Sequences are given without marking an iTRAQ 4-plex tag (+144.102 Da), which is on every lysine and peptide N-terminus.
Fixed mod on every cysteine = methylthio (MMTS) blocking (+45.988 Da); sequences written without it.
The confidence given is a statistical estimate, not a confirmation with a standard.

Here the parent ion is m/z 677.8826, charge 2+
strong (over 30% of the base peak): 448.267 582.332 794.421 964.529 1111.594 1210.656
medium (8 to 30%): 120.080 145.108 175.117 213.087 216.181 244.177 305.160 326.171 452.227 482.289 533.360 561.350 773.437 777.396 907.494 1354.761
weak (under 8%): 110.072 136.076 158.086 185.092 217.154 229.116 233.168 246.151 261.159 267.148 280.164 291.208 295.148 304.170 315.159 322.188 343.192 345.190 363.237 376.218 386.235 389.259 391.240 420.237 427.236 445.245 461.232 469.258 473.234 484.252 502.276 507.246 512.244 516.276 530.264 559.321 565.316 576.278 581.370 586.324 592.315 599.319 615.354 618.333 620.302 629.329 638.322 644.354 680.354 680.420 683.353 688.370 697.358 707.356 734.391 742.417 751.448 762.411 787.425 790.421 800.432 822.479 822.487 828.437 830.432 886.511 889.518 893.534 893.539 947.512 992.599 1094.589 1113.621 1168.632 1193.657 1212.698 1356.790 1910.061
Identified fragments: 120.080 imm F, 145.108 whole tag, 175.117 y(1), 185.092 int PD-28, 213.087 int PD, 216.181 a(1), 229.116 int DL, 244.177 b(1), 261.159 int LF, 305.160 y(2)-17, 322.188 y(2), 326.171 int LPD, 391.240 b(2), 445.245 y(7)-18^2, 448.267 b(3), 452.227 y(3)-17, 469.258 y(3), 533.360 a(4), 561.350 b(4), 565.316 y(4)-17, 582.332 y(4), 620.302 int PDLFF, 680.354 y(5)-17, 697.358 y(5), 773.437 b(6), 777.396 y(6)-17, 794.421 y(6), 886.511 b(7), 907.494 y(7), 947.512 y(8)-17, 964.529 y(8), 1094.589 y(9)-17, 1111.594 y(9), 1354.761 parent
Possible sequences:
1. VFGLPDLFFR (99%)
Monoisotopic mass: 1353.7567 Da | Mass error: -4.5 ppm | Explained intensity: 68% | Bond coverage: 9 of 9 | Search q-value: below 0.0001 | Taxon: Acidithiobacillus ferrooxidans | Neutral mass: 1353.751 Da | Residues the ladder does not order: none

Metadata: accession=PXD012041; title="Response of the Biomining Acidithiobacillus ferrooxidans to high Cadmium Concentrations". The sample was taken from Acidithiobacillus ferrooxidans ATCC 53993. The sample: strain: ATCC 53993; material: cells; itraq mix: control (114), adapted to 100 mM CdSO4 (115), 60 min shock in 75 mM CdSO4 (116). The proteins were cleaved with trypsin. Mass spectrometer used: TripleTOF 5600.